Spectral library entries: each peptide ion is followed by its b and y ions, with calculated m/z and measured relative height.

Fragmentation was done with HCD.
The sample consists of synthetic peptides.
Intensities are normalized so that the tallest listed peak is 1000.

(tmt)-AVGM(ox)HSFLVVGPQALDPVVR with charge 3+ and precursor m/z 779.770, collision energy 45
1) 175.119(260) y1
2) 274.187(40) y2
3) 301.207(100) b1
4) 371.199(240) b5++
5) 400.276(80) b2
6) 414.715(290) b6++
7) 457.297(300) b3
8) 470.309(1000) y4
9) 488.250(60) b7++
10) 544.792(20) b8++
11) 585.336(20) y5
12) 604.333(310) b4
13) 698.420(20) y6
14) 741.392(20) b5
15) 769.457(30) y7
16) 994.568(20) y9
17) 1051.589(40) y10
18) 1150.658(20) y11

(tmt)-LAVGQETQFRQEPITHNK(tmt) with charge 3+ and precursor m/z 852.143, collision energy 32
1) 314.192(70) y3++
2) 343.254(790) b1
3) 376.276(530) y1
4) 414.291(610) b2
5) 469.785(160) y6++
6) 490.319(590) y2
7) 513.360(460) b3
8) 570.381(110) b4
9) 627.378(330) y3
10) 676.386(80) y9++
11) 680.383(220) b10++
12) 698.440(170) b5
13) 728.425(440) y4
14) 744.412(90) b11++
15) 808.933(820) b12++
16) 827.482(310) b6
17) 857.460(90) b13++
18) 864.473(530) y12++
19) 914.002(190) b14++
20) 928.530(100) b7
21) 928.994(110) y13++
22) 938.562(830) y6
23) 964.526(160) b15++
24) 993.024(100) y14++
25) 1021.534(520) y15++
26) 1033.055(200) b16++
27) 1056.589(200) b8
28) 1067.605(100) y7
29) 1071.069(350) y16++
30) 1090.077(210) b17++
31) 1106.587(1000) y17++
32) 1195.663(110) y8

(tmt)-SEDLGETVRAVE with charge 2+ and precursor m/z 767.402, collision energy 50
1) 148.060(120) y1
2) 247.129(60) y2
3) 317.202(270) b1
4) 446.245(220) b2
5) 474.267(60) y4
6) 561.272(1000) b3
7) 573.336(40) y5
8) 608.822(20) b9++
9) 674.356(230) b4
10) 731.377(310) b5
11) 860.420(240) b6
12) 961.468(50) b7
13) 973.531(70) y9
14) 1060.536(10) b8
15) 1088.558(10) y10

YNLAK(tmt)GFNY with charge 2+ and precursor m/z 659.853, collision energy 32
1) 182.081(120) y1
2) 278.114(970) b2
3) 296.124(190) y2
4) 391.198(150) b3
5) 569.316(60) b8++
6) 819.493(310) b5
7) 857.472(740) y5
8) 876.514(180) b6
9) 928.509(1000) y6
10) 1023.582(230) b7
11) 1041.593(440) y7